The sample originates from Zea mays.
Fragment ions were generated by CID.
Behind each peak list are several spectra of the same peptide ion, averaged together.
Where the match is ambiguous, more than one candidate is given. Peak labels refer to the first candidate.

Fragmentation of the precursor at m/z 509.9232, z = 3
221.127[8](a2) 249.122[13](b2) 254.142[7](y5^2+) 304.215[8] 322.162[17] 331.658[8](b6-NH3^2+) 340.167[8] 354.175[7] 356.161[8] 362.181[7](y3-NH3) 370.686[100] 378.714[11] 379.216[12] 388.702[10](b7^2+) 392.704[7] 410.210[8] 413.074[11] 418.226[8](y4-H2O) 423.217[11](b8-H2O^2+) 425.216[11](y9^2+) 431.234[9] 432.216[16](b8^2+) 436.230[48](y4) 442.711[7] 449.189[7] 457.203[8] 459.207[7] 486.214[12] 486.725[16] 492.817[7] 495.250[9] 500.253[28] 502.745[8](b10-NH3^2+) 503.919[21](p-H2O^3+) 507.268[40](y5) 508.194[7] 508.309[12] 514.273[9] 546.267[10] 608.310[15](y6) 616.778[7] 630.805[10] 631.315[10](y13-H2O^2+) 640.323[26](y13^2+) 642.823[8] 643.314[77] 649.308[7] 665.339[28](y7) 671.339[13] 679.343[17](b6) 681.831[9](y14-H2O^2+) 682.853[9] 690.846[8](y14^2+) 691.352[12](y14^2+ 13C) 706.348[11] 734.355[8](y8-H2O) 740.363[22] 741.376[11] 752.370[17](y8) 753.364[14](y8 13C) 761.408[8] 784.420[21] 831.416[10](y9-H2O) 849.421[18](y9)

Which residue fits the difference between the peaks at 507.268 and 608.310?
The interval measures 101.042 and matches threonine (T), residue mass 101.048.

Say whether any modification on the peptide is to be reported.
None to report.

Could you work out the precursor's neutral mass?
1526.748 Da; that is (m/z − 1.00728) times 3.

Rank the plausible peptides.
FTSKSQPSGTAGFGR, high

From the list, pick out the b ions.
b2, b6, b7 and b8.

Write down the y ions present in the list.
y4, y5, y6, y7, y8, y9, y13 and y14.

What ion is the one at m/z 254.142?
m/z 254.142 is identified as y5^2+, representing the last 5 residues (AGFGR), charge 2+.